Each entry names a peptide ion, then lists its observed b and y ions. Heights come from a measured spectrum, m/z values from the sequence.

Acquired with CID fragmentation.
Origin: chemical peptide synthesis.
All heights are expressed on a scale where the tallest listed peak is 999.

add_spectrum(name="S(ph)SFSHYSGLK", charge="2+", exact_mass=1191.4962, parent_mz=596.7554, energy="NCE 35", moz=np.array([255.038, 260.197, 284.160, 313.602, 317.218, 352.690, 396.206, 402.106, 404.250, 438.650, 467.161, 469.740, 489.138, 513.256, 523.703, 567.314, 626.197, 704.373, 789.260, 791.405, 876.292, 933.314, 938.473, 1046.398]), relInt=np.array([10, 50, 10, 10, 130, 100, 240, 140, 330, 10, 20, 539, 30, 839, 100, 509, 60, 350, 100, 999, 40, 60, 60, 190]), label=["b2", "y2", "y5^2+", "b5^2+", "y3", "y6^2+", "y7^2+", "b3", "y4", "b7^2+", "b8^2+", "y8^2+", "b4", "y9^2+", "b9^2+", "y5", "b5", "y6", "b6", "y7", "b7", "b8", "y8", "b9"])

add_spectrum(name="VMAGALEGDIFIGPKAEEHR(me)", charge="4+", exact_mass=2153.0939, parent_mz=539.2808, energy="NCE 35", moz=np.array([231.116, 302.153, 313.167, 350.861, 399.884, 430.212, 437.579, 440.735, 469.246, 475.921, 494.928, 525.788, 543.296, 575.637, 599.322, 618.323, 642.002, 655.864, 672.339, 685.682, 713.378, 741.889, 750.400, 806.410, 844.387, 862.952, 957.471, 1104.539]), relInt=np.array([60, 20, 20, 20, 40, 40, 30, 50, 170, 20, 100, 110, 10, 120, 280, 100, 999, 60, 20, 110, 70, 280, 20, 160, 50, 30, 30, 20]), label=["b2", "b3", "y8^3+", "y9^3+", "y10^3+", "b5", "y11^3+", "y7^2+", "y8^2+", "y12^3+", "y13^3+", "y9^2+", "b6", "y15^3+", "y10^2+", "y17^3+", "y18^3+", "y11^2+", "b7", "y19^3+", "y12^2+", "y13^2+", "b15^2+", "y14^2+", "b9", "y15^2+", "b10", "b11"])

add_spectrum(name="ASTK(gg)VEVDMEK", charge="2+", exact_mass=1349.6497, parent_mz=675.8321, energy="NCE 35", moz=np.array([276.155, 365.690, 375.671, 407.196, 415.224, 425.205, 472.738, 502.262, 522.223, 538.258, 546.274, 596.798, 601.330, 602.779, 621.291, 640.314, 730.373, 750.334, 829.441, 849.402, 944.468, 1075.509, 1091.540, 1192.588, 1204.551]), relInt=np.array([60, 10, 20, 220, 20, 60, 30, 130, 360, 20, 300, 999, 529, 110, 290, 250, 140, 609, 220, 679, 240, 50, 90, 50, 140]), label=["y2", "b6^2+", "y6^2+", "y3", "b7^2+", "y7^2+", "b8^2+", "b4", "y4", "b9^2+", "y8^2+", "y9^2+", "b5", "b10^2+", "y5", "y10^2+", "b6", "y6", "b7", "y7", "b8", "b9", "y8", "y9", "b10"])

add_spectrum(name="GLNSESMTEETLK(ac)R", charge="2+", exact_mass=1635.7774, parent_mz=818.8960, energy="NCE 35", moz=np.array([285.156, 345.224, 372.188, 458.309, 459.748, 501.230, 525.268, 559.356, 568.784, 588.262, 633.306, 676.822, 688.399, 719.303, 733.843, 790.385, 918.489, 949.393, 1049.530, 1078.436, 1136.562, 1179.483, 1265.604, 1292.568, 1352.636, 1462.673]), relInt=np.array([20, 280, 30, 210, 30, 100, 20, 849, 10, 60, 20, 20, 470, 110, 210, 20, 739, 110, 340, 450, 999, 110, 150, 120, 130, 210]), label=["b3", "y2", "b4", "y3", "y7^2+", "b5", "y8^2+", "y4", "y9^2+", "b6", "y10^2+", "y11^2+", "y5", "b7", "y12^2+", "y13^2+", "y7", "b9", "y8", "b10", "y9", "b11", "y10", "b12", "y11", "b13"])

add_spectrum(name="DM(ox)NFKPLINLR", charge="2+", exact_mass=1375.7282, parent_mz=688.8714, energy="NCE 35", moz=np.array([263.070, 288.203, 314.711, 363.237, 377.113, 402.246, 427.285, 515.330, 524.181, 557.840, 601.816, 628.414, 631.358, 652.276, 725.467, 853.562, 1000.630, 1114.673, 1202.624]), relInt=np.array([20, 10, 10, 10, 40, 30, 340, 20, 100, 999, 10, 20, 230, 20, 330, 90, 20, 10, 20]), label=["b2", "y2", "y5^2+", "y6^2+", "b3", "y3", "y7^2+", "y4", "b4", "y9^2+", "b10^2+", "y5", "y10^2+", "b5", "y6", "y7", "y8", "y9", "b10"])

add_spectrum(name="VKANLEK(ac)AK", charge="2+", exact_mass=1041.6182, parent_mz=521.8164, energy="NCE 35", moz=np.array([218.150, 228.171, 299.208, 372.716, 388.255, 408.235, 413.251, 448.764, 472.282, 517.298, 630.382, 655.377, 744.425, 815.462, 825.483, 896.520]), relInt=np.array([20, 160, 70, 20, 90, 20, 50, 20, 350, 20, 80, 50, 240, 999, 50, 110]), label=["y2", "b2", "b3", "y6^2+", "y3", "y7^2+", "b4", "b8^2+", "y8^2+", "y4", "y5", "b6", "y6", "y7", "b7", "b8"])

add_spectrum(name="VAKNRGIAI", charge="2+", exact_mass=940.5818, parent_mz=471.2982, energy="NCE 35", moz=np.array([171.113, 203.139, 285.180, 299.208, 316.223, 370.232, 373.245, 386.245, 405.751, 413.251, 421.764, 529.346, 569.352, 626.373, 643.389, 739.457, 771.484, 810.494, 842.521]), relInt=np.array([130, 130, 60, 20, 10, 350, 10, 999, 609, 80, 729, 50, 240, 30, 490, 300, 260, 80, 40]), label=["b2", "y2", "b5^2+", "b3", "y3", "b7^2+", "y4", "y7^2+", "b8^2+", "b4", "y8^2+", "y5", "b5", "b6", "y6", "b7", "y7", "b8", "y8"])

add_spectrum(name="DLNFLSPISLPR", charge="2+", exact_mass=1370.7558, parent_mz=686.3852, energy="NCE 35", moz=np.array([229.118, 272.172, 343.161, 385.256, 441.774, 472.288, 490.230, 515.308, 572.330, 585.372, 603.314, 628.872, 682.425, 769.457, 787.398, 882.541, 900.483, 987.515, 1029.609, 1100.599, 1143.652, 1197.651]), relInt=np.array([20, 330, 100, 110, 10, 180, 270, 30, 180, 140, 519, 20, 160, 999, 30, 480, 80, 80, 90, 310, 30, 20]), label=["b2", "y2", "b3", "y3", "y8^2+", "y4", "b4", "y9^2+", "y10^2+", "y5", "b5", "y11^2+", "y6", "y7", "b7", "y8", "b8", "b9", "y9", "b10", "y10", "b11"])

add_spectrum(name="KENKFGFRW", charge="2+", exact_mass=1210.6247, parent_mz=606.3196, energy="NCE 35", moz=np.array([205.097, 258.145, 361.198, 372.188, 420.729, 426.224, 477.751, 500.283, 504.275, 508.267, 542.272, 565.288, 647.351, 704.373, 712.357, 840.452, 851.441, 954.494, 1007.542, 1083.537]), relInt=np.array([60, 60, 80, 90, 40, 20, 200, 270, 460, 90, 290, 699, 70, 20, 999, 230, 30, 609, 20, 330]), label=["y1", "b2", "y2", "b3", "y6^2+", "b7^2+", "y7^2+", "b4", "b8^2+", "y3", "y8^2+", "y4", "b5", "b6", "y5", "y6", "b7", "y7", "b8", "y8"])